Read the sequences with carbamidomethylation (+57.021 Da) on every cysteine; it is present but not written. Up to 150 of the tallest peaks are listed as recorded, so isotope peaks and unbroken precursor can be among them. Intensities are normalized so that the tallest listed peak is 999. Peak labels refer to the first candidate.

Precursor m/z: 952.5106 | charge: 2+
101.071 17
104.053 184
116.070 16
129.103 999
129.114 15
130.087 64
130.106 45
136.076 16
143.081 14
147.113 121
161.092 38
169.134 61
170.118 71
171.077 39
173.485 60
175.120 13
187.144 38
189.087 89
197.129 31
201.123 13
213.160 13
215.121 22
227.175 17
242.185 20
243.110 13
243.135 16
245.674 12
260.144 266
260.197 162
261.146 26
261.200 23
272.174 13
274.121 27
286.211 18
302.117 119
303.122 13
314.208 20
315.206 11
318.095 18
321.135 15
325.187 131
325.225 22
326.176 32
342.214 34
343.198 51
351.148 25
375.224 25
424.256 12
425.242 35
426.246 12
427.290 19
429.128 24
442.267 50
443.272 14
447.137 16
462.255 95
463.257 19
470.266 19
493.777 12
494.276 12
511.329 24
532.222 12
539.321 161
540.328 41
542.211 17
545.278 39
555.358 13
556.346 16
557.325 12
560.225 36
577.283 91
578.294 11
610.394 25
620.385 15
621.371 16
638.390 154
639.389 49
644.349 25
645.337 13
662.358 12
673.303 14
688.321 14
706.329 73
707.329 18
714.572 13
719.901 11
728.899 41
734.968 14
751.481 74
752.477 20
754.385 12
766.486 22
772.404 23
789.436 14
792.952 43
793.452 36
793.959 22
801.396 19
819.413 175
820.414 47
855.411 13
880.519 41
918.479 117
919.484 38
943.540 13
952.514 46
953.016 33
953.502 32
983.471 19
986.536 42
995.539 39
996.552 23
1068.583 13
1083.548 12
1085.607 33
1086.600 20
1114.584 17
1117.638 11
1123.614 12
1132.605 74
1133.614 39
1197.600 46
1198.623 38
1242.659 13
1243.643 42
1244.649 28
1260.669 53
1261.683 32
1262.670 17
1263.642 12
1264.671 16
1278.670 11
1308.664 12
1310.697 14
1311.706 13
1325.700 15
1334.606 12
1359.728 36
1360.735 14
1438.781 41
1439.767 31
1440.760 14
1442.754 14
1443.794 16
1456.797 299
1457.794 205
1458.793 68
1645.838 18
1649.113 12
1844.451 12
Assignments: 147.113 (y1 +K), 260.197 (y2 +L), 375.224 (y3 +D), 462.255 (y4 +S), 577.283 (y5 +D), 706.329 (y6 +E), 819.413 (y7 +L), 918.479 (y8 +V), 1132.605 (y9 +K(+86.04)), 1260.669 (y10 +Q), 1359.728 (y11 +V), 1456.797 (y12 +P), 728.899 (y12²⁺), 792.952 (y13²⁺ +K), 189.087 (b2 +ST), 545.278 (b5 +MKP), 644.349 (b6 +V), 772.404 (b7 +Q), 986.536 (b8 +K(+86.04)), 493.777 (b8²⁺), 1085.607 (b9 +V), 1442.754 (b12 +LED), 129.103 (y1-H2O), 130.087 (y1-NH3), 242.185 (y2-H2O), 688.321 (y6-H2O), 801.396 (y7-H2O), 1114.584 (y9-H2O), 1242.659 (y10-H2O), 1243.643 (y10-NH3), 1438.781 (y12-H2O), 1439.767 (y12-NH3), 719.901 (y12-H2O²⁺), 171.077 (b2-H2O), 302.117 (b3-H2O), 754.385 (b7-H2O), 1068.583 (b9-NH3), 1310.697 (b11-NH3), 161.092 (a2), 952.514 (parent²⁺), 169.134 (internal PV-CO), 197.129 (internal PV), 213.160 (internal VL), 243.135 (internal LE), 260.144 (internal MK), 286.211 (internal K(+86.04)V-CO), 314.208 (internal K(+86.04)V), 318.095 (internal DSD), 325.187 (internal PVQ), 325.225 (internal KPV), 343.198 (internal QK(+86.04)), 427.290 (internal K(+86.04)VL), 442.267 (internal VQK(+86.04)), 447.137 (internal EDSD), 539.321 (internal PVQK(+86.04)), 638.390 (internal PVQK(+86.04)V), 101.071 (imm. Q), 104.053 (imm. M), 130.106 (y1-H2O isotope), 261.146 (internal MK isotope), 261.200 (y2 isotope), 303.122 (b3-H2O isotope), 443.272 (internal VQK(+86.04) isotope), 463.257 (y4 isotope), 494.276 (b8²⁺ isotope), 540.328 (internal PVQK(+86.04) isotope), 639.389 (internal PVQK(+86.04)V isotope), 707.329 (y6 isotope), 793.452 (y13²⁺ isotope), 793.959 (y13²⁺ 2nd isotope), 820.414 (y7 isotope), 919.484 (y8 isotope), 953.016 (parent²⁺ isotope), 1133.614 (y9 isotope), 1244.649 (y10-NH3 isotope), 1261.683 (y10 isotope), 1311.706 (b11-NH3 isotope), 1360.735 (y11 isotope), 1440.760 (y12-NH3 isotope), 1457.794 (y12 isotope), 1458.793 (y12 2nd isotope)
Interpretation: STMKPVQK(+86.04)VLEDSDLK
Confidence in the match: high
Calculated mass: 1902.9972 Da; Mass error: +4.9 ppm; Share of listed intensity explained: 79%; Bond coverage: 14 of 15; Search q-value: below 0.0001; Source protein: Endoplasmic reticulum chaperone BiP (Hspa5, P20029); Residues: 338-353; Protein's organism: Mus musculus; Residues the ladder does not order: S1-T2

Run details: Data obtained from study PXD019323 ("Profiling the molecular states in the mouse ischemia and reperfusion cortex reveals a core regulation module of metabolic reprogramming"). Taxonomy: Mus musculus. The digest was prepared with trypsin. Instrument: Q Exactive Plus, HCD.